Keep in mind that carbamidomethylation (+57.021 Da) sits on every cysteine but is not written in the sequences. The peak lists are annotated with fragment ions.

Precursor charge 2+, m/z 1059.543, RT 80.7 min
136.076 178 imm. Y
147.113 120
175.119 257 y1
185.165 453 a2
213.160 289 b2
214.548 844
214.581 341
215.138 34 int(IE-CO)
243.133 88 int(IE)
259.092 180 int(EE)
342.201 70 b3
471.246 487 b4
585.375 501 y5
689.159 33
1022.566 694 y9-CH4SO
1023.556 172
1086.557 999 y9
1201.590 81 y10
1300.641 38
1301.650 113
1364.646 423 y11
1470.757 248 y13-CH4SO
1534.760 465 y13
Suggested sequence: VIEEIGLYDPM[Oxidation]QEPSLIR - 0.99
Molecular formula: C94H152N22O31S | Matched intensity: 77% | Order not fixed by the main ion series: V1-I2, G6-L7, P10-E13, P14-I17

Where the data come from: Proteolysis was carried out with trypsin. Mass spectrometer: Q Exactive.